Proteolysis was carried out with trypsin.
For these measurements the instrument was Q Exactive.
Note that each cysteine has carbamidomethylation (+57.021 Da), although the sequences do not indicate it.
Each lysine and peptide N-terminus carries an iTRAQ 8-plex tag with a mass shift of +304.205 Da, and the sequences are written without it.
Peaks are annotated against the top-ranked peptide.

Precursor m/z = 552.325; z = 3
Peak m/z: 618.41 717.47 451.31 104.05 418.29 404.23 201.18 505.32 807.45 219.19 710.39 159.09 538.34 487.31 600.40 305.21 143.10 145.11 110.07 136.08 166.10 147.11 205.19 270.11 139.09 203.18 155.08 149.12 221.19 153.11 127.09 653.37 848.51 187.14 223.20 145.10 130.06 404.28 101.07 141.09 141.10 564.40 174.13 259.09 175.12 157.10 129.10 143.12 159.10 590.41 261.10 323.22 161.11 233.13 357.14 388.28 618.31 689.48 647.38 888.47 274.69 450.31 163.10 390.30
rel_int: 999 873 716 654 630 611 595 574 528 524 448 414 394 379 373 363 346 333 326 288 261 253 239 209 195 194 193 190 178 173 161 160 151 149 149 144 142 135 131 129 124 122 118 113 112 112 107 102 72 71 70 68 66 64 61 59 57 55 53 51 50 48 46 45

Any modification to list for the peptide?
No modification to report.

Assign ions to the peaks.
104.05 imm(M), 127.09 int. PG-CO, 155.08 int. PG, 270.11 int. PGD, 305.21 intact tag, 390.30 a1, 404.23 y5 2+, 418.29 b1, 451.31 y1, 487.31 b2-H2O, 505.32 b2, 538.34 y2, 590.41 a3, 600.40 b3-H2O, 618.41 b3, 653.37 y3, 689.48 a4, 710.39 y4, 717.47 b4, 807.45 y5, 848.51 b5

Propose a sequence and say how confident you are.
1. LSLVMPGDSK | 0.99

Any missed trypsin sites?
Zero.

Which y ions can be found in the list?
y1, y2, y3, y4 and y5.

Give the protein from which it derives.
MHC class II beta antigen (G3F1Q3), residues 120 to 129.

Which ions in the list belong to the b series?
b1, b2, b3, b4 and b5.